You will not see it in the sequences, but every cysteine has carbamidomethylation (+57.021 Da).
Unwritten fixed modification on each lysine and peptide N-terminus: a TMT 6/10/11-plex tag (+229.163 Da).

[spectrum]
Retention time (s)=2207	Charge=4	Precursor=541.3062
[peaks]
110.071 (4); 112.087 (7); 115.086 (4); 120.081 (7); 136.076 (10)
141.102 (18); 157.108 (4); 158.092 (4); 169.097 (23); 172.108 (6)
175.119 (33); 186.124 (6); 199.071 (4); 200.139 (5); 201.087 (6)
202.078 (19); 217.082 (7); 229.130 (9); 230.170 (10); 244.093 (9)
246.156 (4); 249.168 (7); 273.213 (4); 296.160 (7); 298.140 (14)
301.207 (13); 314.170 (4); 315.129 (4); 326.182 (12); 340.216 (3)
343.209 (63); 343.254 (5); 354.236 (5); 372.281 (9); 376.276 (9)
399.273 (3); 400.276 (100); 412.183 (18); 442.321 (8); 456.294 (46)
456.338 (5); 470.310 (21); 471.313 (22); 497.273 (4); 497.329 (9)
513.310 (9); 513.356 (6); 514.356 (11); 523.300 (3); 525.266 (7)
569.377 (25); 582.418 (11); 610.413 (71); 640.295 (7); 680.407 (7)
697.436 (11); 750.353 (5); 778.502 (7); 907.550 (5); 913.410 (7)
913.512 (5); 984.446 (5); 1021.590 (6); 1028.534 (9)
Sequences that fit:
1) AVPLPAENIDTDQIIPAR (0.99)
PTMs: only the fixed ones
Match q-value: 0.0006
Protein match: 3-isopropylmalate dehydratase small subunit (leuD, A0AAD1DV09)
Position in protein: 11-28
Measured neutral mass: 2161.196 Da
Order not fixed by the main ion series: P5-A6, T11-D12
Peaks accounted for: [(112.087, "imm. R-NH3"), (141.102, "internal PA-CO"), (157.108, "y1-H2O"), (158.092, "y1-NH3"), (169.097, "internal PA"), (172.108, "y3++"), (175.119, "y1"), (199.071, "internal DT-H2O"), (201.087, "internal AE"), (217.082, "internal DT"), (229.130, "y2-NH3"), (230.170, "tag ion"), (244.093, "internal EN"), (246.156, "y2"), (273.213, "a1"), (298.140, "internal PAE"), (301.207, "b1"), (315.129, "internal AEN"), (326.182, "y3-NH3"), (343.209, "y3"), (372.281, "a2"), (400.276, "b2"), (412.183, "internal PAEN"), (456.294, "y4"), (497.329, "b3"), (525.266, "internal PAENI"), (569.377, "y5"), (582.418, "a4"), (610.413, "b4"), (640.295, "internal PAENID"), (680.407, "y6-NH3"), (697.436, "y6"), (778.502, "b6"), (907.550, "b7"), (913.512, "y8"), (1021.590, "b8"), (1028.534, "y9")]

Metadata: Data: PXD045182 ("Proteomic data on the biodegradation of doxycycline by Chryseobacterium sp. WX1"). Sample organism: Chryseobacterium sp. P567. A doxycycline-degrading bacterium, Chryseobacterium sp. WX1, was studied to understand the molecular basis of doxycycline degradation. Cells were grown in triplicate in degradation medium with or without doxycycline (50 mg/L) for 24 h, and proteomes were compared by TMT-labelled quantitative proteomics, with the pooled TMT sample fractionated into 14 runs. Experimental condition: strain: WX1; material: cells; time: 24 h; medium: doxycycline degradation medium. Digest: trypsin. Spectra from Orbitrap Exploris 480, fragmentation method HCD.